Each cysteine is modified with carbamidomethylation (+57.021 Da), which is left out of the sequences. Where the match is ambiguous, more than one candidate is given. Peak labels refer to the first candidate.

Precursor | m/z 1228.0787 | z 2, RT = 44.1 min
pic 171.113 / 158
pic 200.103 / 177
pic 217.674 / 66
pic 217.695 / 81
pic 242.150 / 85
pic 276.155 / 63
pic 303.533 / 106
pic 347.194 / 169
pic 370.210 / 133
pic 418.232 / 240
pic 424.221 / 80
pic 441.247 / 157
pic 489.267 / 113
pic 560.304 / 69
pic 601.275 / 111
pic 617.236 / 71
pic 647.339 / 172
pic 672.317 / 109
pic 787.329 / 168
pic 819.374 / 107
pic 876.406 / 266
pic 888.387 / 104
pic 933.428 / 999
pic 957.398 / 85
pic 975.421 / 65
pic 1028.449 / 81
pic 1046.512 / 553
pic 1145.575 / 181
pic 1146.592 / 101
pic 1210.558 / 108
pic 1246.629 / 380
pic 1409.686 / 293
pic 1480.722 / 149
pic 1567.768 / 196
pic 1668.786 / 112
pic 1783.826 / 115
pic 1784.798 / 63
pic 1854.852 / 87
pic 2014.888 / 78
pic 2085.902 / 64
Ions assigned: y2 +EK 276.155, y3 +A 347.194, y4 +A 418.232, y5 +A 489.267, y6 +A 560.304, y7 +S 647.339, y9 +GD 819.374, y10 +G 876.406, y11 +G 933.428, y12 +I 1046.512, y13 +V 1145.575, y14 +T 1246.629, y15 +Y 1409.686, y16 +A 1480.722, y17 +S 1567.768, y18 +T 1668.786, y19 +D 1783.826, y20 +A 1854.852, y21 +C 2014.888, b2 +AV 171.113, b3 +A 242.150, b4 +Q 370.210, b5 +A 441.247, b6 +C 601.275, b7 +A 672.317, b8 +D 787.329, b9 +T 888.387, b10 +S 975.421, b5-NH3 424.221, b10-H2O 957.398, b11-H2O 1028.449, internal AQ 200.103
Possible identities:
1) AVAQACADTSAYTVIGGGDSAAAAEK (0.99)
Modifications: only the fixed ones | Formula: C101H163N29O40S | Calculated monoisotopic mass: 2454.1333 Da | Share of listed intensity explained: 90% | Cleavages seen: 22 of 25 | Precursor neutral mass: 2454.143 Da

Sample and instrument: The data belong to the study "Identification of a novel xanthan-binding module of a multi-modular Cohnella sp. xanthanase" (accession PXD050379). The sample was prepared from Cohnella sp. Sample details: strain: 56 VKM B-36720; genome: JAZDQE000000000; material: culture supernatant (secretome); extract: in-gel tryptic digest. Digest: trypsin. Fragment spectra were generated by HCD and measured on Q Exactive HF.